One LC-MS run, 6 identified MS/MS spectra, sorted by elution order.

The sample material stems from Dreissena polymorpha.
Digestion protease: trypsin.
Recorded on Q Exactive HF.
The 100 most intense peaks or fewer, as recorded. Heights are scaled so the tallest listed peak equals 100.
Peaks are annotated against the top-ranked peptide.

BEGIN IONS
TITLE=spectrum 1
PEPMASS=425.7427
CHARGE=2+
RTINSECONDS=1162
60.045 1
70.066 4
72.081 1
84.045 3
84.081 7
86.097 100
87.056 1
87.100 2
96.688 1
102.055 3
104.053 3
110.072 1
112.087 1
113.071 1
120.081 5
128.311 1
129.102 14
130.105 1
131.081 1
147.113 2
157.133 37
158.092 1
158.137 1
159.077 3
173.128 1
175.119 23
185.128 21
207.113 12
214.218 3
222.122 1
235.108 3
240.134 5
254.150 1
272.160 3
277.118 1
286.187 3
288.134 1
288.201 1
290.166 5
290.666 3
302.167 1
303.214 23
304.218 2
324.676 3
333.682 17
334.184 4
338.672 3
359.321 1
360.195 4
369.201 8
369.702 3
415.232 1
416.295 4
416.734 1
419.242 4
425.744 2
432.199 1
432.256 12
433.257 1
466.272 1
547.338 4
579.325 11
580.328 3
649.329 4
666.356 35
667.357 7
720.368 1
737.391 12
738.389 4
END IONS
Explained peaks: 60.045 = immonium S, 84.045 = immonium E-H2O, 84.081 = immonium K-NH3, 86.097 = immonium L/I, 87.100 = immonium L/I isotope, 102.055 = immonium E, 112.087 = immonium R-NH3, 120.081 = immonium F, 131.081 = internal AS-CO, 157.133 = a2, 158.092 = y1-NH3, 158.137 = a2 isotope, 159.077 = internal AS, 175.119 = y1, 185.128 = b2, 207.113 = internal SF-CO, 235.108 = internal SF, 254.150 = b3-H2O, 272.160 = b3, 277.118 = internal FE, 286.187 = y2-NH3, 290.166 = y4(2+), 290.666 = y4(2+) isotope, 303.214 = y2, 304.218 = y2 isotope, 324.676 = y5-H2O(2+), 333.682 = y5(2+), 334.184 = y5(2+) isotope, 360.195 = y6-H2O(2+), 369.201 = y6(2+), 369.702 = y6(2+) isotope, 415.232 = y3-NH3, 416.734 = precursor-H2O(2+), 425.744 = precursor(2+), 432.256 = y3, 433.257 = y3 isotope, 579.325 = y4, 580.328 = y4 isotope, 649.329 = y5-NH3, 666.356 = y5, 667.357 = y5 isotope, 720.368 = y6-NH3, 737.391 = y6, 738.389 = y6 isotope
Best candidate: LASFEKR, confident, 99%
Chemical formula: C38H63N11O11
Explained intensity: 87%
Backbone bonds with an ion: 6 of 6
Precursor neutral mass: 849.471 Da

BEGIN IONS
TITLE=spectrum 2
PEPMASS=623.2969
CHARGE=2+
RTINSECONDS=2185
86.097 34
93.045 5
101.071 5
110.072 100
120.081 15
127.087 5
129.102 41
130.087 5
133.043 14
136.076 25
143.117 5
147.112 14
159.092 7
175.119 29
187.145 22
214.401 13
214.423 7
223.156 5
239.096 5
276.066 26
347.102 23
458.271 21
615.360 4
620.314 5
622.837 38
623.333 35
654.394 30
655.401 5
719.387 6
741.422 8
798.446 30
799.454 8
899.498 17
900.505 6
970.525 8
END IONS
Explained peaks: 133.043 = a1, 175.119 = y1, 276.066 = b2, 347.102 = b3, 458.271 = y4, 654.394 = y6, 655.401 = y6 isotope, 741.422 = y7, 798.446 = y8, 799.454 = y8 isotope, 899.498 = y9, 900.505 = y9 isotope, 970.525 = y10
Best candidate: C(+57.02)DATGSPVPSVR, confident, 99%
Chemical formula: C50H84N16O19S
Explained intensity: 36%
Backbone bonds with an ion: 7 of 11
Organism: Dreissena polymorpha
Precursor neutral mass: 1244.579 Da

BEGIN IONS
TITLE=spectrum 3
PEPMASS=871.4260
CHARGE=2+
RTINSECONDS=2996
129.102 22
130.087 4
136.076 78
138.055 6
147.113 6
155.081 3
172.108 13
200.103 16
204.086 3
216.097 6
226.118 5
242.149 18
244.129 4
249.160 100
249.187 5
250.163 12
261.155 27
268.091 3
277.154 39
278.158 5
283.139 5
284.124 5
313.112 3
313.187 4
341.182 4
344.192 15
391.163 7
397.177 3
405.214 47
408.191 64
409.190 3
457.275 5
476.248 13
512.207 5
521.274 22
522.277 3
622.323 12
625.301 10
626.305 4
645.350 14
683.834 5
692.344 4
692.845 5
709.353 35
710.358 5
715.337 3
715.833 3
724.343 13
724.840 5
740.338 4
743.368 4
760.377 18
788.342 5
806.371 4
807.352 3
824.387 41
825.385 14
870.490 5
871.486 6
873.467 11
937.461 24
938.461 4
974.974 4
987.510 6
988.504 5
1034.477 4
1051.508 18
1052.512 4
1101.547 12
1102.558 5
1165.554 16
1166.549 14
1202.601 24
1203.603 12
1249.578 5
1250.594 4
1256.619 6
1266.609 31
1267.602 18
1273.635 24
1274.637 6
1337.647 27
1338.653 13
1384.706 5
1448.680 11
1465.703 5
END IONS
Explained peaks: 129.102 = y1-H2O, 130.087 = y1-NH3, 136.076 = immonium Y, 147.113 = y1, 172.108 = internal QA-CO, 200.103 = internal QA, 216.097 = internal TN, 242.149 = internal LQ, 244.129 = y2-NH3, 249.160 = a2, 250.163 = a2 isotope, 261.155 = y2, 277.154 = b2, 278.158 = b2 isotope, 313.187 = internal LQA, 344.192 = y3-CH4SO, 391.163 = y3-NH3, 405.214 = b3, 408.191 = y3, 409.190 = y3 isotope, 457.275 = y4-CH4SO, 476.248 = b4, 521.274 = y4, 522.277 = y4 isotope, 622.323 = y5, 709.353 = y6, 710.358 = y6 isotope, 724.343 = y13-H2O(2+), 724.840 = y13-H2O(2+) isotope, 806.371 = y7-H2O, 807.352 = y7-NH3, 824.387 = y7, 825.385 = y7 isotope, 873.467 = y8-CH4SO, 937.461 = y8, 938.461 = y8 isotope, 987.510 = y9-CH4SO, 1034.477 = y9-NH3, 1051.508 = y9, 1052.512 = y9 isotope, 1101.547 = y10-CH4SO, 1102.558 = y10-CH4SO isotope, 1165.554 = y10, 1166.549 = y10 isotope, 1202.601 = y11-CH4SO, 1203.603 = y11-CH4SO isotope, 1249.578 = y11-NH3, 1266.609 = y11, 1267.602 = y11 isotope, 1273.635 = y12-CH4SO, 1274.637 = y12-CH4SO isotope, 1337.647 = y12, 1338.653 = y12 isotope, 1448.680 = y13-NH3, 1465.703 = y13
Best candidate: YLQATNNLDSTIM(+15.99)NK, confident, 99%
Chemical formula: C73H120N20O27S
Explained intensity: 85%
Backbone bonds with an ion: 13 of 14
Organism: Dreissena polymorpha
Precursor neutral mass: 1740.837 Da

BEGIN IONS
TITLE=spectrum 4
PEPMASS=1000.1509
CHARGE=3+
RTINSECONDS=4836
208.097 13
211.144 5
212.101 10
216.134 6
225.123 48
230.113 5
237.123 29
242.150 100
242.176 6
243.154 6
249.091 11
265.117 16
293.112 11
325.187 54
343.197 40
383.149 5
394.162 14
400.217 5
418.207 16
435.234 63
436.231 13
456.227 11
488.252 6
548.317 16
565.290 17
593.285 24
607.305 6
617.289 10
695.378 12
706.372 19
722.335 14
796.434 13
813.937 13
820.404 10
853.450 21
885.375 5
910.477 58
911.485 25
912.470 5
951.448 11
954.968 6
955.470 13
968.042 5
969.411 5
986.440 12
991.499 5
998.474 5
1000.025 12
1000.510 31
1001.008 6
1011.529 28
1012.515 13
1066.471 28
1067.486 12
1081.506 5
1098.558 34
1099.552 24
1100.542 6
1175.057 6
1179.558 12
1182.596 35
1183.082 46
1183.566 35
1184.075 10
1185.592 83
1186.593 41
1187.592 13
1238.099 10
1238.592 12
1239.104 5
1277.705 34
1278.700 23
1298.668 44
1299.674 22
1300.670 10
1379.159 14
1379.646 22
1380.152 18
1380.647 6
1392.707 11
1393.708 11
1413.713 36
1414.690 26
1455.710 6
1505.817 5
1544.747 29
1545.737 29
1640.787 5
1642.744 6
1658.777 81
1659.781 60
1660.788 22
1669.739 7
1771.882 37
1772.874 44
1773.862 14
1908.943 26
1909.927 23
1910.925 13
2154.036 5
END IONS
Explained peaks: 211.144 = internal PL, 212.101 = internal QT-H2O, 225.123 = b2-NH3, 230.113 = internal QT, 237.123 = internal TY-CO, 242.150 = b2, 243.154 = b2 isotope, 265.117 = internal TY, 293.112 = internal YE, 325.187 = b3-H2O, 343.197 = b3, 383.149 = internal NMH, 394.162 = internal TYE, 418.207 = y3-NH3, 435.234 = y3, 456.227 = internal PLNM, 488.252 = b4-H2O, 548.317 = y4, 593.285 = internal PLNMH, 617.289 = b5-H2O, 695.378 = y5, 706.372 = internal PLNMHI, 796.434 = y6, 853.450 = y7, 910.477 = y8, 911.485 = y8 isotope, 954.968 = y17(2+), 955.470 = y17(2+) isotope, 1011.529 = y9, 1098.558 = y10, 1099.552 = y10 isotope, 1182.596 = y21(2+), 1185.592 = y11, 1186.593 = y11 isotope, 1187.592 = y11 2nd isotope, 1238.099 = y22-H2O(2+), 1238.592 = y22-H2O(2+) isotope, 1239.104 = y22-H2O(2+) 2nd isotope, 1298.668 = y12, 1299.674 = y12 isotope, 1300.670 = y12 2nd isotope, 1379.159 = y24(2+), 1413.713 = y13, 1544.747 = y14, 1545.737 = y14 isotope, 1640.787 = y15-H2O, 1658.777 = y15, 1659.781 = y15 isotope, 1660.788 = y15 2nd isotope, 1771.882 = y16, 1772.874 = y16 isotope, 1908.943 = y17, 2154.036 = y19
Best candidate: LQTYEPLNMHINMDISSTGGTFLPYR, confident, 99%
Chemical formula: C133H204N34O41S2
Explained intensity: 70%
Backbone bonds with an ion: 19 of 25
Organism: Dreissena polymorpha
Precursor neutral mass: 2997.431 Da

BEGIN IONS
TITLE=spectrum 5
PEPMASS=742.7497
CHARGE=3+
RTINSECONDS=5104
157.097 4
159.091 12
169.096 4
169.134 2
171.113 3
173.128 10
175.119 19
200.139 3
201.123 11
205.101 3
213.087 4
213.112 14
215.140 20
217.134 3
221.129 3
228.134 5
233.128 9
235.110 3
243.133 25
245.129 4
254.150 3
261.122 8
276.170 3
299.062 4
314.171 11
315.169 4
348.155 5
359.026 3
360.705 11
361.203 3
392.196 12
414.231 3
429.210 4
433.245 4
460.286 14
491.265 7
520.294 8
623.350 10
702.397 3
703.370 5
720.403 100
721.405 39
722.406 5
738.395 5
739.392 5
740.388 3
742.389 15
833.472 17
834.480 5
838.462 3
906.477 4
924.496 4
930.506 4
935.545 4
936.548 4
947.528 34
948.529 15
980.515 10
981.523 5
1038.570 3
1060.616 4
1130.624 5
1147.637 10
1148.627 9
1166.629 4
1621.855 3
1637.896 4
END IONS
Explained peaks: 173.128 = internal SL-CO, 175.119 = y1, 200.139 = internal LN-CO, 201.123 = internal SL, 215.140 = a2, 217.134 = internal PF-CO, 228.134 = internal LN, 233.128 = internal PY-CO, 243.133 = b2, 245.129 = internal PF, 261.122 = internal PY, 276.170 = internal FK, 314.171 = b3, 315.169 = internal SLN, 348.155 = internal EAF, 360.705 = y6(2+), 392.196 = internal PFF, 414.231 = internal VSLN, 460.286 = y4, 491.265 = internal PFFV, 520.294 = internal FKPF, 623.350 = y5, 702.397 = y6-H2O, 703.370 = y6-NH3, 720.403 = y6, 721.405 = y6 isotope, 722.406 = y6 2nd isotope, 833.472 = y7, 834.480 = y7 isotope, 930.506 = y8-NH3, 947.528 = y8, 948.529 = y8 isotope, 980.515 = b8, 981.523 = b8 isotope, 1060.616 = y9, 1130.624 = y10-NH3, 1147.637 = y10, 1166.629 = b10, 1637.896 = y14
Best candidate: IEAFKPFFVSLNLPYSVVR, confident, 99%
Chemical formula: C109H164N24O26
Explained intensity: 78%
Backbone bonds with an ion: 12 of 18
Precursor neutral mass: 2225.227 Da

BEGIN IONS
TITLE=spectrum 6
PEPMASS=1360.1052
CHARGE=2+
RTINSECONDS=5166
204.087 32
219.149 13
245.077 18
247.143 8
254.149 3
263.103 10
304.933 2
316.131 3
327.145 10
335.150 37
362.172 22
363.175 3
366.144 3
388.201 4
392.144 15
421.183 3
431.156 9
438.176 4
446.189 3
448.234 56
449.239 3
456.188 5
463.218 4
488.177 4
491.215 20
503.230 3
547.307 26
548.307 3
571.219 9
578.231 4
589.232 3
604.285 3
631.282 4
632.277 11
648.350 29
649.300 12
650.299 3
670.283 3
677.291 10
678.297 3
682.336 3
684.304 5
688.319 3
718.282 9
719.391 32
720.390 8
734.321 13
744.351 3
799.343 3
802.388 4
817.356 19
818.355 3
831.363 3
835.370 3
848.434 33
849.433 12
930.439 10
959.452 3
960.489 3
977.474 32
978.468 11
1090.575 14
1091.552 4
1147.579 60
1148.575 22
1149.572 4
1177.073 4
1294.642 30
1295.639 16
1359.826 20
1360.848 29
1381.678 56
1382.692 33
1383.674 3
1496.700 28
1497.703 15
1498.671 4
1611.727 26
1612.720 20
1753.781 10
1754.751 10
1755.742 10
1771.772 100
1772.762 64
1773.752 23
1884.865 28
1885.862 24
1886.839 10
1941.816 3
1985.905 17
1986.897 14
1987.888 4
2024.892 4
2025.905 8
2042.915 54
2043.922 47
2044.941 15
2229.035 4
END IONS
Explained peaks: 219.149 = a2, 245.077 = internal DE, 247.143 = b2, 263.103 = internal FD, 316.131 = internal EW, 335.150 = y2, 362.172 = b3, 363.175 = b3 isotope, 392.144 = internal FDE, 431.156 = internal DEW, 448.234 = y3, 449.239 = y3 isotope, 463.218 = a4, 488.177 = internal DEWG, 491.215 = b4, 547.307 = y4, 548.307 = y4 isotope, 648.350 = y5, 649.300 = a5, 650.299 = a5 isotope, 677.291 = b5, 678.297 = b5 isotope, 682.336 = y12-H2O(2+), 719.391 = y6, 720.390 = y6 isotope, 734.321 = b6, 817.356 = b7-H2O, 818.355 = b7-H2O isotope, 835.370 = b7, 848.434 = y7, 849.433 = y7 isotope, 930.439 = b8-H2O, 959.452 = y8-H2O, 977.474 = y8, 1090.575 = y9, 1147.579 = y10, 1148.575 = y10 isotope, 1149.572 = y10 2nd isotope, 1294.642 = y11, 1295.639 = y11 isotope, 1381.678 = y12, 1382.692 = y12 isotope, 1496.700 = y13, 1497.703 = y13 isotope, 1611.727 = y14, 1612.720 = y14 isotope, 1753.781 = y15-H2O, 1754.751 = y15-NH3, 1755.742 = y15-NH3 isotope, 1771.772 = y15, 1772.762 = y15 isotope, 1773.752 = y15 2nd isotope, 1884.865 = y16, 1885.862 = y16 isotope, 1985.905 = y17, 1986.897 = y17 isotope, 1987.888 = y17 2nd isotope, 2024.892 = y18-H2O, 2025.905 = y18-NH3, 2042.915 = y18, 2043.922 = y18 isotope, 2044.941 = y18 2nd isotope, 2229.035 = y19
Best candidate: VFDEWGTIC(+57.02)DDSFGLEEATVIC(+57.02)R, confident, 99%
Chemical formula: C118H175N29O41S2
Explained intensity: 84%
Backbone bonds with an ion: 20 of 22
Precursor neutral mass: 2718.196 Da